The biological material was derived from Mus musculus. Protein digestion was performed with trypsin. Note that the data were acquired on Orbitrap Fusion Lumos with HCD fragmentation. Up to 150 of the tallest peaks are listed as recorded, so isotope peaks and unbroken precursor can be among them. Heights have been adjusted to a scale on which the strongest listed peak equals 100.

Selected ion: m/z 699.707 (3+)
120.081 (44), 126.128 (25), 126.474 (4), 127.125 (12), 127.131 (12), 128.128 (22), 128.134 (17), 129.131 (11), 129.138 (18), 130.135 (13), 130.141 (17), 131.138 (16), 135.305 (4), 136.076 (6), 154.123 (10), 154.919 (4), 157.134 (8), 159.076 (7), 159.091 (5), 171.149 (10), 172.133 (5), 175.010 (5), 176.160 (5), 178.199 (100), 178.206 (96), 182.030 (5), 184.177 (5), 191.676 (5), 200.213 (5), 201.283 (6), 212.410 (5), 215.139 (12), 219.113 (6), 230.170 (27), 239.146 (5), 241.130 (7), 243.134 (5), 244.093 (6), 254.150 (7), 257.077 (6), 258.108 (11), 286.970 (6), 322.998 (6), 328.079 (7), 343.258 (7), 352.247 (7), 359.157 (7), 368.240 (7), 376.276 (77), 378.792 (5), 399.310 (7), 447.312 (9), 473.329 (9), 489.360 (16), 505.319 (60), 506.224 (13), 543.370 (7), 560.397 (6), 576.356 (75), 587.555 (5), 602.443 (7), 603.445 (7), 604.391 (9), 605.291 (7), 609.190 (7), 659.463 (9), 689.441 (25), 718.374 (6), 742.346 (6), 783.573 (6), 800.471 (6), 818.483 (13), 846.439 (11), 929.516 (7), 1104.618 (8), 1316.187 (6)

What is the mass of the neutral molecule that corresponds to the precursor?
2096.099 Da. Working: subtract the proton mass 1.00728 from the m/z, then multiply by 3.

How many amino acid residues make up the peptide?
Residues: 17.

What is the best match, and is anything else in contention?
- ITGEAFVQFASQELAEK(tmt)	99%

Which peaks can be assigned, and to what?
y1 376.276, y2 505.319, y3 576.356, y4 689.441, y5 818.483, y8 1104.618, b2 215.139, b7 718.374, b8 846.439, y5-H2O 800.471, y6-NH3 929.516, b3-H2O 254.150, internal GEA 258.108, internal TGEA 359.157, imm F 120.081, intact tag 230.170, reporter ion 126.128, reporter ion 127.125, reporter ion 127.131, reporter ion 128.128, reporter ion 128.134, reporter ion 129.131, reporter ion 129.138, reporter ion 130.135, reporter ion 130.141, reporter ion 131.138

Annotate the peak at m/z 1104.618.
The signal at m/z 1104.618 corresponds to y8, namely the last 8 residues (ASQELAEK), charge 1+.